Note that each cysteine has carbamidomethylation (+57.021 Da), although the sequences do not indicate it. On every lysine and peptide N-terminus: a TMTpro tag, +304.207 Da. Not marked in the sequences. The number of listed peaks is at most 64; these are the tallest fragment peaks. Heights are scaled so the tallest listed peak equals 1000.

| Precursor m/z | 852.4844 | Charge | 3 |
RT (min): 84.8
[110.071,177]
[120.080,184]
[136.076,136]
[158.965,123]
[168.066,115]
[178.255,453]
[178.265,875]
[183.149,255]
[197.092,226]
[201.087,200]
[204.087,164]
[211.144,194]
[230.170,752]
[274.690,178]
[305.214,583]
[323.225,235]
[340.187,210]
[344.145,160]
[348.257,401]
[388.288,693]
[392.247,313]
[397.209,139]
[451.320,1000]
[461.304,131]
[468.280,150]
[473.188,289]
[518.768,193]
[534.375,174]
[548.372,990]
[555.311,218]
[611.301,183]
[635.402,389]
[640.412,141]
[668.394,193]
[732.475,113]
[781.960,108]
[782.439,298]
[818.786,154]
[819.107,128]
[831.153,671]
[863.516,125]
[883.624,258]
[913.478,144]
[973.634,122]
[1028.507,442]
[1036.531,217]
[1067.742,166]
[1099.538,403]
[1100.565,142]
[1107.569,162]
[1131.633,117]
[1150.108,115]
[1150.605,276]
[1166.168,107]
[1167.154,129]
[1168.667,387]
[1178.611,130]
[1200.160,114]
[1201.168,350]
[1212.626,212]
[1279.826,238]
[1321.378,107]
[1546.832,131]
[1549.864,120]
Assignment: SYLNMDAIM(+15.99)EAIKK
ID confidence: 0.99
Also possible: none close
PTMs: oxidation on M9; Cleavages seen: 11 of 13; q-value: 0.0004; Species: Mus musculus; Observed mass: 2554.431 Da; Order not fixed by the main ion series: M9-E10, A11-I12
Labelled peaks:
m/z 136.076: Imm-Y
m/z 305.214: intact tag
m/z 392.247: b1
m/z 451.320: y1
m/z 534.375: y4 2+
m/z 555.311: b2
m/z 668.394: b3
m/z 782.439: b4
m/z 831.153: p-CH4SO 3+
m/z 883.624: y2
m/z 913.478: b5
m/z 1028.507: b6
m/z 1067.742: y4
m/z 1099.538: b7
m/z 1212.626: b8
m/z 1279.826: y6-CH4SO

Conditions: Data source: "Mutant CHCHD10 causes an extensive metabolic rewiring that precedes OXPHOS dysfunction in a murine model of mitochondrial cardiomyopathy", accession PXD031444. Organism(s): Mus musculus. Sample conditions: material: heart. Enzyme used for proteolysis: trypsin. Acquisition: HCD on Orbitrap Fusion Lumos.